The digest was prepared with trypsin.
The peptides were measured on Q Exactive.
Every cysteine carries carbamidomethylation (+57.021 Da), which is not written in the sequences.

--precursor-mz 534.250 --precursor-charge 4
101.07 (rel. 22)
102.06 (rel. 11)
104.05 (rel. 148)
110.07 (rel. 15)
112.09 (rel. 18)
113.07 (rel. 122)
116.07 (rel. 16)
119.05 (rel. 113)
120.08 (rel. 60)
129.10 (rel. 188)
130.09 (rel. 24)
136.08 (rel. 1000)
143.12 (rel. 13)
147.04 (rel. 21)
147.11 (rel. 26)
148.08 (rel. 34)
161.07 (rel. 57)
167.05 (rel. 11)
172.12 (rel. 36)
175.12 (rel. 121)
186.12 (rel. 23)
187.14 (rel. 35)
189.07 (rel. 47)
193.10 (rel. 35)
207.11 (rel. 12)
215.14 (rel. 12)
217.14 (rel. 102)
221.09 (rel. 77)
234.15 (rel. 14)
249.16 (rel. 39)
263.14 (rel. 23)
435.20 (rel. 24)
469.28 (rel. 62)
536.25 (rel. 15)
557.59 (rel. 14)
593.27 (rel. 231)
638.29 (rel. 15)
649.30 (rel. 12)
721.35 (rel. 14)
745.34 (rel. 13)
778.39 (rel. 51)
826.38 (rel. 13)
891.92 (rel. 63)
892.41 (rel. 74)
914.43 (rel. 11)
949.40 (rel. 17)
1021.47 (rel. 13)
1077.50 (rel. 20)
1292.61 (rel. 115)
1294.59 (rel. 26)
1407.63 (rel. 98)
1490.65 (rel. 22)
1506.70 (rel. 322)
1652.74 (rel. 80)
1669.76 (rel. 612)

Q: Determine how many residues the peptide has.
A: 18 amino acid residues.

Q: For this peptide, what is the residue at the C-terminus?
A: That is arginine (R).

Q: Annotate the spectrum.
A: immonium Y = 136.08, y14 = 1669.76, y13 = 1506.70, y5 = 593.27, immonium M = 104.05, y1 = 175.12, y11 = 1292.61, y12 = 1407.63, y14-NH3 = 1652.74, b2 = 221.09, y15^2 = 891.92, internal GM-CO = 161.07, y7 = 778.39, internal GM = 189.07, a2 = 193.10, y3 = 435.20, internal YV = 263.14, internal GK = 186.12, immonium R-NH3 = 112.09, y11-NH3^2 = 638.29, y4 = 536.25, y6 = 721.35, y13-NH3^2 = 745.34, y9 = 1021.47, y14-H2O^2 = 826.38, immonium E = 102.06

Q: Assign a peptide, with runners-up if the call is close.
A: YGMIYVDRDNEGKGTMER (99%)

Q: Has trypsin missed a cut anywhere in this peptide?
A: Missed cleavages: 2; C-terminal to R8 and K13.

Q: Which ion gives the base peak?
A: The peak at m/z 136.08 is immonium Y: the immonium ion of tyrosine.

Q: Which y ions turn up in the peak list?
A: y1, y3, y4, y5, y6, y7, y9, y11, y12, y13, y14 and y15.